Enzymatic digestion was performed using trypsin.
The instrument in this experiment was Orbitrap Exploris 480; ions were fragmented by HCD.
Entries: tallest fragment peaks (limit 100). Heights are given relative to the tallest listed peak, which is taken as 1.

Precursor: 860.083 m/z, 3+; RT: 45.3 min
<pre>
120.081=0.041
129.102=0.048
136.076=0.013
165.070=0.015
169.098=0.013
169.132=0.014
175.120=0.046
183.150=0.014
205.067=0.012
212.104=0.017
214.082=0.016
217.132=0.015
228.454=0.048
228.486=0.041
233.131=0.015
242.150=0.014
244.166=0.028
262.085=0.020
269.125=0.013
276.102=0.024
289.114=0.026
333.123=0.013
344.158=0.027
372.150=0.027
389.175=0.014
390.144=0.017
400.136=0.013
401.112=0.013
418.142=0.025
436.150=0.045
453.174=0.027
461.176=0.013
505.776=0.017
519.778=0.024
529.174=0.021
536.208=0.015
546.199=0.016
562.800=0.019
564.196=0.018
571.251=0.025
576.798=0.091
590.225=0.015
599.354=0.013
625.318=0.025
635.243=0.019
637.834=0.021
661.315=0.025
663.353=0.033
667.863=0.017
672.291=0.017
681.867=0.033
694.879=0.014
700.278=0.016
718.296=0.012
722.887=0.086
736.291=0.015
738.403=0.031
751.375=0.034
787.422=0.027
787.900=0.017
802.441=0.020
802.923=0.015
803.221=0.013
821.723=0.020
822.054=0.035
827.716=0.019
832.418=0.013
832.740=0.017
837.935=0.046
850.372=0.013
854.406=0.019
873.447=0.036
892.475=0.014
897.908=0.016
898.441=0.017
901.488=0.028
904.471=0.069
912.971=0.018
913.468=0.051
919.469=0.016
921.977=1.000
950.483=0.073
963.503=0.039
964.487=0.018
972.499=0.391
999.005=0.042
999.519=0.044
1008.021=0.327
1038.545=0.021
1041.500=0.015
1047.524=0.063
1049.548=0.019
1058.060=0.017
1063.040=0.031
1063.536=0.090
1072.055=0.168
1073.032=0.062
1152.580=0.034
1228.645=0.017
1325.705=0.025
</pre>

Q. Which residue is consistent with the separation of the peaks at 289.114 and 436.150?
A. The gap comes to 147.036. The residue that fits is methionine (M) with oxidation, residue mass 147.035.

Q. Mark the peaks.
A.
  175.120 y1 +R
  751.375 y7
  950.483 y9 +QA
  1047.524 y10 +P
  637.834 y12(2+) +AR
  722.887 y14(2+) +GL
  787.422 y15(2+) +E
  837.935 y16(2+) +T
  873.447 y17(2+) +A
  921.977 y18(2+) +P
  972.499 y19(2+) +T
  1008.021 y20(2+) +A
  1072.055 y21(2+) +Q
  289.114 b4
  436.150 b5 +M[Oxidation]
  635.243 b7 +QA
  736.291 b8 +T
  912.971 y18-18(2+)
  913.468 y18-17(2+)
  963.503 y19-18(2+)
  999.005 y20-18(2+)
  999.519 y20-17(2+)
  1063.040 y21-18(2+)
  1063.536 y21-17(2+)
  214.082 b3-18
  372.150 b5-64
  418.142 b5-18
  546.199 b6-18
  571.251 b7-64
  718.296 b8-18
  1041.500 b22-17(2+)
  854.406 parent-17(3+)
  169.098 internal PA
  242.150 internal GLA
  262.085 internal GGM[Oxidation]
  276.102 internal M[Oxidation]Q
  333.123 internal GM[Oxidation]Q
  390.144 internal GGM[Oxidation]Q
  120.081 imm. F

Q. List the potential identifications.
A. SSGGM[Oxidation]QATPATEGLARPQAPSSSAFR (very strong)

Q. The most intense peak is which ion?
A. The signal at m/z 921.977 corresponds to y18(2+), namely the last 18 residues (PATEGLARPQAPSSSAFR), charge 2+.